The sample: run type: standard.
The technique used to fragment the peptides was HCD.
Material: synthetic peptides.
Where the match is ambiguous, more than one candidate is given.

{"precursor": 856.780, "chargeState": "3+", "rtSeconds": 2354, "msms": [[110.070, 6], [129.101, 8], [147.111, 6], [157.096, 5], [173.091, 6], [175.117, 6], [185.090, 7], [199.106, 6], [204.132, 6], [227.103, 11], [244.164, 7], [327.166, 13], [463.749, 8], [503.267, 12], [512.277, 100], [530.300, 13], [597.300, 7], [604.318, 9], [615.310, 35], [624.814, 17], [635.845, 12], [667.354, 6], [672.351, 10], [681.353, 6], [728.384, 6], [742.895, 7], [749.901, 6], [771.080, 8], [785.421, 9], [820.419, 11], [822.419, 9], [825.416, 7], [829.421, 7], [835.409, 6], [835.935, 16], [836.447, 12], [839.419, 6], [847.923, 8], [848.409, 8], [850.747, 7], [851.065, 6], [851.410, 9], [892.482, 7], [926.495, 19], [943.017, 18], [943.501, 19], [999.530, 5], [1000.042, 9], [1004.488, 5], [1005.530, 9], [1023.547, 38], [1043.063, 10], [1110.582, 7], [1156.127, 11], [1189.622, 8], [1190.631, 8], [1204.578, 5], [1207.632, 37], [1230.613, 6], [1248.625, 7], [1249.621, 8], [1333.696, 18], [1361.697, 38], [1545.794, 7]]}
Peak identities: y1-H2O = 129.10, y1 = 147.11, int PS-CO = 157.10, int PS = 185.09, int TP = 199.11, y2 = 204.13, y9++ = 463.75, y10-H2O++ = 503.27, y10++ = 512.28, y6-H2O = 597.30, y12++ = 604.32, y6 = 615.31, b14++ = 624.81, b15-H2O++ = 672.35, b15++ = 681.35, y7 = 728.38, b10 = 822.42, y16++ = 825.42, y9 = 926.50, y10-H2O = 1005.53, y10 = 1023.55, y11 = 1110.58, y12-H2O = 1189.62, y12-H2O isotope = 1190.63, y12 = 1207.63, b14-H2O = 1230.61, b14 = 1248.63, b14 isotope = 1249.62, a15 = 1333.70, b15 = 1361.70, b17 = 1545.79
Sequences that fit:
1. AGGPGAGPRTPPMTLPSPPTLPAQDGK, strong
Elemental formula: C112H182N32O35S | Calculated mass: 2567.3166 Da | Explained intensity: 62% | Bonds covered: 11 of 26 | Measured neutral mass: 2567.318 Da